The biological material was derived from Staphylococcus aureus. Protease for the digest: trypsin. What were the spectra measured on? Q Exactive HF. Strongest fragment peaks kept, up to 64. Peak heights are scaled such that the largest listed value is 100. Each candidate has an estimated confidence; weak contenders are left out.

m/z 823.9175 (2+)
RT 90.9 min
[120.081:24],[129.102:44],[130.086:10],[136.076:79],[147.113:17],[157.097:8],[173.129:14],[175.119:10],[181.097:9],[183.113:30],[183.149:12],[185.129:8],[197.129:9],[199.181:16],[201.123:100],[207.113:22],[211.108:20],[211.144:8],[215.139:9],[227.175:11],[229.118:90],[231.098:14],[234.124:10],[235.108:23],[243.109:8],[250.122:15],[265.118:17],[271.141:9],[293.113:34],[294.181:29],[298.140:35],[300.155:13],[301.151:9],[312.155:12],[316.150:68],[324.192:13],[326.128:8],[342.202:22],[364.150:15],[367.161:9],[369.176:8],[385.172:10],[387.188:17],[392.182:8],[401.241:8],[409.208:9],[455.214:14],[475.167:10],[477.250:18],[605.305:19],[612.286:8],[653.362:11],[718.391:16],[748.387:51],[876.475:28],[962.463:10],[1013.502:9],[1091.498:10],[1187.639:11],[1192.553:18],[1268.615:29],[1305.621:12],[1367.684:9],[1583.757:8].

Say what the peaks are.
a2 at 201.123; b2 at 229.118; y1-H2O at 129.102; b3 at 342.202; b2-H2O at 211.108; y5 at 605.305; y4 at 477.250; y10 at 1192.553; y1 at 147.113; y6 at 718.391; y2 at 250.122; b3-H2O at 324.192; y1-NH3 at 130.086; internal-TEED at 475.167; y8 at 962.463; y9 at 1091.498

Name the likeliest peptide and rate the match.
EVLLTEEDIQNICK - 99%

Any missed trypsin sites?
None.

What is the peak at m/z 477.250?
The peak at m/z 477.250 comes from y4, that is, the last 4 residues (NICK), charge 1+.

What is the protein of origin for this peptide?
Hypoxanthine-guanine phosphoribosyltransferase (hpt, P65827), residues 7 to 20.